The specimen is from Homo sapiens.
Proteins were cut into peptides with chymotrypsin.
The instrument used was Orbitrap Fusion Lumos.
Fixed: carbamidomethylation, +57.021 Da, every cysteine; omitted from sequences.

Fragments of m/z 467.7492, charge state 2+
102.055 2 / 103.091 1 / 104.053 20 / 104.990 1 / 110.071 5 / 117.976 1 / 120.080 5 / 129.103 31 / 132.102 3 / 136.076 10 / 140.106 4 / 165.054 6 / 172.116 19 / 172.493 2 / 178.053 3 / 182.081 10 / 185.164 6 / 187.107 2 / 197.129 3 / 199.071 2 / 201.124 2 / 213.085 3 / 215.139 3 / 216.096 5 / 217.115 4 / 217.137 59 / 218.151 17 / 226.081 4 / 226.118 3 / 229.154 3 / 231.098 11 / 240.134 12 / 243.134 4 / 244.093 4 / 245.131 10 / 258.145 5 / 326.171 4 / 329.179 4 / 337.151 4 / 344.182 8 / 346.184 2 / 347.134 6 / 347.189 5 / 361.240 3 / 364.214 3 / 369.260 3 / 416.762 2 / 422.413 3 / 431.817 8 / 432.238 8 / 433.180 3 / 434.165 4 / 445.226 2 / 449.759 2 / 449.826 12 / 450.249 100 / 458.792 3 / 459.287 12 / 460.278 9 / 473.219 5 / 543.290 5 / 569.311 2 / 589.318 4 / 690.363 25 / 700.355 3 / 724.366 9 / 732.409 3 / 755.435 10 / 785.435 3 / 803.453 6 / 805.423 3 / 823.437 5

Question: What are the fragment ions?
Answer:
| m/z | ion |
|---|---|
| 218.151 | y2 |
| 347.189 | y3 |
| 460.278 | y4 |
| 589.318 | y5 |
| 690.363 | y6 |
| 803.453 | y7 |
| 245.131 | b2 |
| 346.184 | b3 |
| 201.124 | y2-17 |
| 329.179 | y3-18 |
| 785.435 | y7-18 |
| 217.137 | a2 |
| 326.171 | internal-LTE-18 |
| 344.182 | internal-LTE |
| 102.055 | immonium E |
| 104.053 | immonium M |

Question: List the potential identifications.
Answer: MLTELEKA
Confidence in the match: high

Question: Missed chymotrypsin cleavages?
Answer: 2 altogether: after L2 and L5.

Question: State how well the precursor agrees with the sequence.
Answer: By calculation the m/z is 467.7493, which means an error of -0.3 ppm.

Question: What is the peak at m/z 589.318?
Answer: The m/z 589.318 peak is y5, meaning the last 5 residues (ELEKA), charge 1+.